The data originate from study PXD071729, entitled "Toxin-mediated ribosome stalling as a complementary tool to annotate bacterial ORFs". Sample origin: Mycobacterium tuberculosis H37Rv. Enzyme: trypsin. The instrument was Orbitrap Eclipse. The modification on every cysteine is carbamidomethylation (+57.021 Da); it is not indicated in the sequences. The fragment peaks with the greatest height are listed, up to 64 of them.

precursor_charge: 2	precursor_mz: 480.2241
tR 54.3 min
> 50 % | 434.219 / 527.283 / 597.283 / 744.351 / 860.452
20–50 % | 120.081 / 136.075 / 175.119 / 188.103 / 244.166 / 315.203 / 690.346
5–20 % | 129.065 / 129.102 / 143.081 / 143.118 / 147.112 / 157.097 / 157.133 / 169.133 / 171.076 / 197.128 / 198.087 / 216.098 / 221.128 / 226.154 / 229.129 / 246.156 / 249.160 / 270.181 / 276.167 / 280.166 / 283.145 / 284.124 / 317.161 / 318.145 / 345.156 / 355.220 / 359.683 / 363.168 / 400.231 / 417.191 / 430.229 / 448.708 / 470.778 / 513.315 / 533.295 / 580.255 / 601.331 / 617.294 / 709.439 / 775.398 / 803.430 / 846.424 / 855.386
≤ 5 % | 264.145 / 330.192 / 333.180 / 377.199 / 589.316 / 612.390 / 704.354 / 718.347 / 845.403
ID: NTFYGMAR 0.99
Modifications: none; Elemental formula: C42H62N12O12S; Cleavages seen: 7 of 7; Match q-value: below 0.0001; Protein: Probable acyl-CoA dehydrogenase FadE10 (fadE10, P9WQF7); Organism: Mycobacterium tuberculosis; Neutral mass: 958.434 Da
Assigned peaks: 175.12 is y1 | 246.16 is y2 | 377.20 is y3 | 434.22 is y4 | 597.28 is y5 | 744.35 is y6 | 845.40 is y7 | 216.10 is b2 | 363.17 is b3 | 229.13 is y2-NH3 | 417.19 is y4-NH3 | 580.26 is y5-NH3 | 198.09 is b2-H2O | 345.16 is b3-H2O | 188.10 is a2 | 120.08 is imm(F) | 136.08 is imm(Y)
Looks chimeric with: VGLYPDAPK, charge 2, m/z 480.26; its peaks: 147.11 is y1 | 157.10 is b2 | 244.17 is y2 | 270.18 is b3 | 315.20 is y3 | 430.23 is y4 | 527.28 is y5 | 690.35 is y6 | 803.43 is y7 | 860.45 is y8